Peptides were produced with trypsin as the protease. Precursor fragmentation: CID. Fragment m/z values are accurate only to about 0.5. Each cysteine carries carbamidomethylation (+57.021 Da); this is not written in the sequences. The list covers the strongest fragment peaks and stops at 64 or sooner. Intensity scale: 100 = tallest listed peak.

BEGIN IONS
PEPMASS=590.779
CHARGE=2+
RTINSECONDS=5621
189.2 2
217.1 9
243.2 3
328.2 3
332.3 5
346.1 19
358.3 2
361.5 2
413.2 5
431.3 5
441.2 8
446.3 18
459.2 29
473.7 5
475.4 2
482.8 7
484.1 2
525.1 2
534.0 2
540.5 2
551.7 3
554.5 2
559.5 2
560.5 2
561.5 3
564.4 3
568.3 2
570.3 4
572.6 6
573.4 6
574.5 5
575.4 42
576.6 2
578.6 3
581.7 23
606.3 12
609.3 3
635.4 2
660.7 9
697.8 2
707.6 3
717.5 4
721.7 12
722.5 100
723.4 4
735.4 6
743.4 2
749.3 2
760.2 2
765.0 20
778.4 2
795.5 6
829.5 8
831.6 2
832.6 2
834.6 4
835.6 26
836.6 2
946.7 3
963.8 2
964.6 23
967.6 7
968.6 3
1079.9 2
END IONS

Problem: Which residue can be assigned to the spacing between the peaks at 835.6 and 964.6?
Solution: Observed difference: 129.0. Matching residue: glutamate (E). Residue mass: 129.0.

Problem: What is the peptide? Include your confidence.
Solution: TDELFENFR[+10.0083] (prob. 99%)

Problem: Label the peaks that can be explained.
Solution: 332.3 -> y2+ +FR[+10.0083], 446.3 -> y3+ +N, 575.4 -> y4+ +E, 722.5 -> y5+ +F, 835.6 -> y6+ +L, 964.6 -> y7+ +E, 217.1 -> b2+ +TD, 346.1 -> b3+ +E, 459.2 -> b4+ +L, 606.3 -> b5+ +F, 735.4 -> b6+ +E, 328.2 -> b3-H2O+, 441.2 -> b4-H2O+, 717.5 -> b6-H2O+, 189.2 -> a2+, 431.3 -> a4+, 581.7 -> prec-H2O++, 576.6 -> y4+ M+1, 723.4 -> y5+ M+1, 836.6 -> y6+ M+1